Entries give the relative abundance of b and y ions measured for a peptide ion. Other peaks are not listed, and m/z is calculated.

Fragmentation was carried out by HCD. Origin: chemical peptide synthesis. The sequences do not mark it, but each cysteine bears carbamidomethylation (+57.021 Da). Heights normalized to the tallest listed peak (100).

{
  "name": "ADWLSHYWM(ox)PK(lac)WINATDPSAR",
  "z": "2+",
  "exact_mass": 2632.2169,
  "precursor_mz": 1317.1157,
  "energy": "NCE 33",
  "mz_array": [175.119, 373.151, 430.241, 486.235, 545.268, 573.267, 710.326, 717.353, 831.396, 845.380, 873.389, 944.480, 1059.468, 1130.559, 1206.504, 1427.728],
  "intensity_array": [8, 9, 100, 3, 4, 3, 8, 2, 7, 10, 13, 5, 8, 6, 4, 24],
  "assignment": ["y1", "b3", "y4", "b4", "y5", "b5", "b6", "y7", "y8", "b12^2", "b7", "y9", "b8", "y10", "b9", "y12"]
}

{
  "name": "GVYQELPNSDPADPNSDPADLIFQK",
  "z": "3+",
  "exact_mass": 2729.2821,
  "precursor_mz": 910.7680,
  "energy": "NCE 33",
  "mz_array": [147.113, 157.097, 275.171, 320.160, 422.240, 448.219, 466.266, 535.324, 577.262, 648.408, 672.843, 690.346, 730.357, 763.435, 814.402, 834.472, 931.525, 1020.979, 1046.552, 1133.584, 1247.627, 1344.679, 1459.706, 1627.796],
  "intensity_array": [14, 5, 13, 10, 55, 7, 13, 16, 19, 23, 18, 19, 2, 11, 10, 11, 100, 3, 15, 17, 11, 52, 7, 7],
  "assignment": ["y1", "b2", "y2", "b3", "y3", "b4", "y8^2", "y4", "b5", "y5", "y12^2", "b6", "y13^2", "y6", "y15^2", "y7", "y8", "y19^2", "y9", "y10", "y11", "y12", "y13", "y15"]
}

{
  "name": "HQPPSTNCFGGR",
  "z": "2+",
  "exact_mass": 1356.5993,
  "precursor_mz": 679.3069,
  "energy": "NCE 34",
  "mz_array": [175.119, 266.125, 289.162, 436.230, 498.222, 546.748, 596.261, 710.304, 811.352, 898.384, 995.436, 1092.489, 1220.548],
  "intensity_array": [2, 35, 1, 1, 7, 30, 1, 2, 3, 4, 14, 100, 2],
  "assignment": ["y1", "b2", "y3", "y4", "y9^2", "y10^2", "y5", "y6", "y7", "y8", "y9", "y10", "y11"]
}

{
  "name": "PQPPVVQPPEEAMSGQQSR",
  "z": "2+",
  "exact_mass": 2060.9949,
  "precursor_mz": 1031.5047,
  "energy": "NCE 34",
  "mz_array": [175.119, 226.119, 618.361, 658.799, 662.322, 746.420, 864.399, 918.949, 993.442, 1219.537, 1316.590, 1444.649, 1543.717, 1544.741, 1642.785, 1739.838, 1836.891],
  "intensity_array": [6, 19, 3, 12, 2, 3, 3, 58, 2, 13, 100, 12, 13, 7, 3, 9, 7],
  "assignment": ["y1", "b2", "b6", "y12^2", "y6", "b7", "y8", "y17^2", "y9", "y11", "y12", "y13", "y14", "b15", "y15", "y16", "y17"]
}

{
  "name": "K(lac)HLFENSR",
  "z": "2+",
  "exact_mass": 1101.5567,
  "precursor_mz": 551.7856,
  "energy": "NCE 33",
  "mz_array": [175.119, 262.151, 338.182, 376.194, 451.266, 451.728, 505.237, 598.335, 652.305, 727.377, 765.389, 841.420, 902.448],
  "intensity_array": [7, 2, 73, 9, 16, 45, 9, 2, 55, 2, 100, 1, 15],
  "assignment": ["y1", "y2", "b2", "y3", "b3", "y7^2", "y4", "b4", "y5", "b5", "y6", "b6", "y7"]
}

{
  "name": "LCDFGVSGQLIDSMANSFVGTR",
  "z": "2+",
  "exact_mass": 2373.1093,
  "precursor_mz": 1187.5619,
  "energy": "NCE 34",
  "mz_array": [175.119, 274.122, 276.167, 333.188, 389.149, 432.257, 536.217, 579.325, 593.239, 666.357, 692.307, 779.339, 780.400, 836.361, 851.437, 964.419, 982.477, 1069.510, 1077.503, 1184.536, 1297.620, 1410.705, 1538.763, 1595.785, 1682.817, 1781.885, 1838.906],
  "intensity_array": [24, 24, 6, 42, 60, 20, 4, 16, 11, 20, 11, 3, 21, 2, 32, 5, 18, 100, 4, 85, 57, 43, 11, 34, 67, 6, 14],
  "assignment": ["y1", "b2", "y2", "y3", "b3", "y4", "b4", "y5", "b5", "y6", "b6", "b7", "y7", "b8", "y8", "b9", "y9", "y10", "b10", "y11", "y12", "y13", "y14", "y15", "y16", "y17", "y18"]
}

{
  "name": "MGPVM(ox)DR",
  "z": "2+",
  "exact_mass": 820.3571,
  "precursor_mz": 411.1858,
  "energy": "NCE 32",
  "mz_array": [175.119, 189.069, 268.628, 286.122, 290.146, 317.155, 345.666, 385.190, 437.181, 532.226, 536.250, 633.302, 690.324],
  "intensity_array": [28, 19, 3, 4, 10, 100, 34, 1, 26, 1, 27, 29, 63],
  "assignment": ["y1", "b2", "y4^2", "b3", "y2", "y5^2", "y6^2", "b4", "y3", "b5", "y4", "y5", "y6"]
}

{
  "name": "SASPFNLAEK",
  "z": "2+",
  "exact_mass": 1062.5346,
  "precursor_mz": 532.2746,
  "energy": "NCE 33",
  "mz_array": [147.113, 159.076, 246.108, 276.155, 343.161, 347.193, 361.198, 409.724, 453.240, 460.277, 490.230, 574.320, 721.388, 818.441, 905.473, 976.510],
  "intensity_array": [25, 75, 20, 10, 1, 17, 2, 100, 14, 20, 3, 40, 59, 83, 35, 2],
  "assignment": ["y1", "b2", "b3", "y2", "b4", "y3", "y6^2", "y7^2", "y8^2", "y4", "b5", "y5", "y6", "y7", "y8", "y9"]
}

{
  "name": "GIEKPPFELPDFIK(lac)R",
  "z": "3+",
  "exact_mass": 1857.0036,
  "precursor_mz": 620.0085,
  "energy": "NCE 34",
  "mz_array": [171.113, 175.119, 300.155, 311.682, 375.235, 424.237, 428.250, 488.319, 525.303, 635.388, 715.888, 750.414, 769.424, 842.453, 847.467, 898.467, 960.551, 1011.551, 1089.594],
  "intensity_array": [8, 13, 2, 3, 7, 43, 2, 9, 3, 45, 15, 37, 7, 2, 100, 40, 6, 13, 3],
  "assignment": ["b2", "y1", "b3", "b6^2", "y2", "y6^2", "b4", "y3", "b5", "y4", "y11^2", "y5", "b7", "b14^2", "y6", "b8", "y7", "b9", "y8"]
}

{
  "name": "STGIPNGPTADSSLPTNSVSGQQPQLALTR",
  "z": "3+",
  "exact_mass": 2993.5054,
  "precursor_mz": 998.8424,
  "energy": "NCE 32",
  "mz_array": [175.119, 189.087, 246.108, 276.167, 359.193, 389.251, 399.745, 460.288, 570.288, 573.372, 627.310, 798.483, 848.952, 896.447, 926.542, 1011.474, 1054.600, 1098.506, 1111.622, 1184.609, 1185.538, 1198.654, 1297.722, 1298.622, 1318.667, 1384.754, 1498.797, 1599.845, 1696.898],
  "intensity_array": [28, 11, 46, 23, 31, 31, 2, 30, 9, 1, 8, 100, 12, 2, 12, 2, 3, 7, 33, 15, 3, 82, 10, 21, 5, 5, 4, 3, 12],
  "assignment": ["y1", "b2", "b3", "y2", "b4", "y3", "y7^2", "y4", "b6", "y5", "b7", "y7", "y16^2", "b10", "y8", "b11", "y9", "b12", "y10", "y23^2", "b13", "y11", "y12", "b14", "y26^2", "y13", "y14", "y15", "y16"]
}

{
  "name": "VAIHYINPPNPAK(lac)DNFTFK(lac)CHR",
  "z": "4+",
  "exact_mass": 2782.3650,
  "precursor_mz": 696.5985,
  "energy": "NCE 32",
  "mz_array": [156.593, 171.113, 175.119, 406.227, 421.256, 454.753, 472.209, 560.301, 584.319, 608.827, 644.346, 648.793, 658.316, 697.403, 704.690, 744.404, 771.395, 788.379, 811.446, 819.393, 832.896, 908.499, 932.473, 1005.552, 1056.531, 1182.066, 1216.647],
  "intensity_array": [1, 1, 4, 2, 1, 1, 1, 1, 2, 1, 1, 1, 1, 100, 1, 1, 1, 1, 6, 1, 1, 1, 1, 1, 1, 1, 1],
  "assignment": ["y2^2", "b2", "y1", "b7^2", "b4", "b8^2", "y3", "b10^2", "b5", "b11^2", "b12^2", "y9^2", "y15^3", "b6", "b18^3", "b13^2", "b19^3", "y18^3", "b7", "y5", "y12^2", "b8", "b16^2", "b9", "b18^2", "y18^2", "b11"]
}

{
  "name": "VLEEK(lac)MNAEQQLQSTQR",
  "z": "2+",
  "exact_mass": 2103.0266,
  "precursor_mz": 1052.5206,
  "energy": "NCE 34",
  "mz_array": [175.119, 213.160, 303.178, 342.202, 404.225, 471.245, 491.257, 619.316, 671.361, 732.400, 860.458, 988.517, 1117.560, 1188.597, 1302.640, 1433.680],
  "intensity_array": [75, 54, 53, 20, 40, 21, 98, 75, 30, 61, 29, 72, 62, 59, 100, 26],
  "assignment": ["y1", "b2", "y2", "b3", "y3", "b4", "y4", "y5", "b5", "y6", "y7", "y8", "y9", "y10", "y11", "y12"]
}

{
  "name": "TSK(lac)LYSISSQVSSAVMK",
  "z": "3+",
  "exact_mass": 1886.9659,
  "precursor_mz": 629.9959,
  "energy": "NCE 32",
  "mz_array": [147.113, 189.087, 278.153, 311.665, 333.179, 361.199, 376.695, 377.222, 389.203, 433.237, 448.259, 476.753, 502.287, 512.261, 535.291, 622.323, 665.350, 721.391, 752.383, 849.450, 865.467, 871.438, 936.482, 952.499, 1023.514, 1136.598, 1223.630],
  "intensity_array": [36, 7, 36, 4, 5, 3, 7, 19, 37, 2, 8, 11, 45, 2, 30, 100, 12, 96, 20, 29, 3, 1, 19, 6, 39, 2, 1],
  "assignment": ["y1", "b2", "y2", "y6^2", "b5^2", "y7^2", "b6^2", "y3", "b3", "b7^2", "y4", "b8^2", "b4", "y10^2", "y5", "y6", "b5", "y7", "b6", "y8", "b7", "b16^2", "y9", "b8", "y10", "y11", "y12"]
}

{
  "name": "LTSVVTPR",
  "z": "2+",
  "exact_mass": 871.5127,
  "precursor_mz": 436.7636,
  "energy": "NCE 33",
  "mz_array": [175.119, 215.139, 272.172, 286.182, 373.219, 472.288, 571.356, 658.388, 759.436],
  "intensity_array": [24, 17, 10, 3, 14, 54, 22, 100, 30],
  "assignment": ["y1", "b2", "y2", "y5^2", "y3", "y4", "y5", "y6", "y7"]
}